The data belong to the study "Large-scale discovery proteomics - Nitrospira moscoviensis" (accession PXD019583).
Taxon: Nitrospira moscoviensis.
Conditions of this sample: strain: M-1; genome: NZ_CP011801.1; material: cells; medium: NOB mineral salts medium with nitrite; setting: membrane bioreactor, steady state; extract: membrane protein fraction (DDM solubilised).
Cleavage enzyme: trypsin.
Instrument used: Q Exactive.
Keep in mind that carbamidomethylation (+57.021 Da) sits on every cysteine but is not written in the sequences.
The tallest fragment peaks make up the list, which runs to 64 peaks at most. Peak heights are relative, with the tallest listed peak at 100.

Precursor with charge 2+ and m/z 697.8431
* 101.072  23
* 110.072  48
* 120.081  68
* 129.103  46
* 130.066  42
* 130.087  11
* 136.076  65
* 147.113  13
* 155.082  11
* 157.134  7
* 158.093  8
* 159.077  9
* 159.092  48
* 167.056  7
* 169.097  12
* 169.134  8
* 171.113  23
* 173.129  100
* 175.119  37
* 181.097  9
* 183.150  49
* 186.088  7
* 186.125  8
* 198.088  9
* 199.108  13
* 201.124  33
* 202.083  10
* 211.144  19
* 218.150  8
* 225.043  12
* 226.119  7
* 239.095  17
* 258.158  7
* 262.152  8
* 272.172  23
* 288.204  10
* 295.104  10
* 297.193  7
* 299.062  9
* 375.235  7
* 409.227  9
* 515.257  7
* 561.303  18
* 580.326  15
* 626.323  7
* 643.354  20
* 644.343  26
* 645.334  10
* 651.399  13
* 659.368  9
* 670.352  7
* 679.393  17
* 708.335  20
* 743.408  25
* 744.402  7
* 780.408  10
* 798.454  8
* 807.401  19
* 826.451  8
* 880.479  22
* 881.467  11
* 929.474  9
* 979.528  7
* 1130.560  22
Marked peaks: 175.119 [y1 +R]; 262.152 [y2 +S]; 375.235 [y3 +L]; 561.303 [y5 +GE]; 708.335 [y6 +M[Oxidation]]; 807.401 [y7 +V]; 201.124 [b2 +TV]; 158.093 [y1-NH3]; 644.343 [y6-CH4SO]; 743.408 [y7-CH4SO]; 1130.560 [y10-CH4SO]; 173.129 [a2]; 159.092 [imm W]
Leading candidate: TVSNWVM[Oxidation]GELSR
Estimated confidence: 99%
PTMs: oxidation on M7 | Elemental formula: C59H95N17O20S | Monoisotopic mass: 1393.6660 Da | Mass error: +4.0 ppm | Share of listed intensity explained: 31% | Bond coverage: 7 of 11 | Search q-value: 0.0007 | Source protein: Aspartyl/glutamyl-tRNA(Asn/Gln) amidotransferase subunit B (gatB, A0A0K2GFU3) | Neutral mass: 1393.672 Da | Residues whose order the peaks leave open: T1-V2, S3-W5, G8-E9